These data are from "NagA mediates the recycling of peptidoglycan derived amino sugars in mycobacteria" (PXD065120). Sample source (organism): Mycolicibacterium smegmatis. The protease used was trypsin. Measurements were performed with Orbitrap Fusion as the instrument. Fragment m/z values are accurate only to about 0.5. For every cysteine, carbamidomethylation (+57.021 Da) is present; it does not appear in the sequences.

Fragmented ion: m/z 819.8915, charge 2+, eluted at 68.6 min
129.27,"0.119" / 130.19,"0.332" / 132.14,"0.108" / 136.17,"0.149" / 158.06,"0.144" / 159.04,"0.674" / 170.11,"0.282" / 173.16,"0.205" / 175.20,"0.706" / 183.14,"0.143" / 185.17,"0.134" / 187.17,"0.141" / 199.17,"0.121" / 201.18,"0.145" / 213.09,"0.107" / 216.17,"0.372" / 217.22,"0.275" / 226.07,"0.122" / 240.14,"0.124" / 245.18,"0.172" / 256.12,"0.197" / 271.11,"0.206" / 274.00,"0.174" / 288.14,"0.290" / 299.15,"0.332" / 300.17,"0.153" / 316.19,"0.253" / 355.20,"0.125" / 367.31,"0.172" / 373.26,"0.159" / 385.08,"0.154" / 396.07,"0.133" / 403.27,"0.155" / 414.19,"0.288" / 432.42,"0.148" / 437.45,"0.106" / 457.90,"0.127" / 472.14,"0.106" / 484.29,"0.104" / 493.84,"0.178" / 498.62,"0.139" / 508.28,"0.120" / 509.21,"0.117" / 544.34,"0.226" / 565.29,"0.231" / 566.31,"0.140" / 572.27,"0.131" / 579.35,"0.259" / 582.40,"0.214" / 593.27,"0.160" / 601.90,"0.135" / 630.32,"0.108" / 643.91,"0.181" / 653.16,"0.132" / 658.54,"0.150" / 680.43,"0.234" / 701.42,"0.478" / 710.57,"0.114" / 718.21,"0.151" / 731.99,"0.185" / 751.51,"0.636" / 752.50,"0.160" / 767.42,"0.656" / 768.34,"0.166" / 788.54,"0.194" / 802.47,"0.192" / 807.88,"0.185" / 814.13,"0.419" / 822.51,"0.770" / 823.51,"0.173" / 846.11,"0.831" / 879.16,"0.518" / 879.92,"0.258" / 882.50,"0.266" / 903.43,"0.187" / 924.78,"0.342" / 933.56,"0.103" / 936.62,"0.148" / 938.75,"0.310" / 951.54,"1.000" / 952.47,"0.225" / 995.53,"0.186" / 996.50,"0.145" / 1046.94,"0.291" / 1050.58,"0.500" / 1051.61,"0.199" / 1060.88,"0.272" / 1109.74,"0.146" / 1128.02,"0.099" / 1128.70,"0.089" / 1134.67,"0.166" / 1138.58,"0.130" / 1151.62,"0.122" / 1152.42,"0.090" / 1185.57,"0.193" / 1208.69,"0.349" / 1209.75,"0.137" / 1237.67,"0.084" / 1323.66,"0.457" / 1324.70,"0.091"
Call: WEDGTVEAATAAYVR
Confidence: almost certain
Other possibilities: nothing close
Elemental formula: C72H107N19O25 | Calculated monoisotopic mass: 1637.7686 Da | Mass error: -0.1 ppm | Matched intensity: 32% | Cleavages seen: 12 of 14 | Organism: Mycolicibacterium smegmatis | Observed mass: 1637.768 Da | Order taken from the database: W1-E2, Y13-V14
Peak identities:
136.17,immonium Y
175.20,y1
288.14,a2
316.19,b2
403.27,a3
437.45,y3
508.28,y4
579.35,y5
680.43,y6
751.51,y7
752.50,y7 isotope
822.51,y8
823.51,y8 isotope
933.56,y9-H2O
951.54,y9
952.47,y9 isotope
1050.58,y10
1051.61,y10 isotope
1134.67,y11-NH3
1151.62,y11
1152.42,y11 isotope
1208.69,y12
1209.75,y12 isotope
1323.66,y13
1324.70,y13 isotope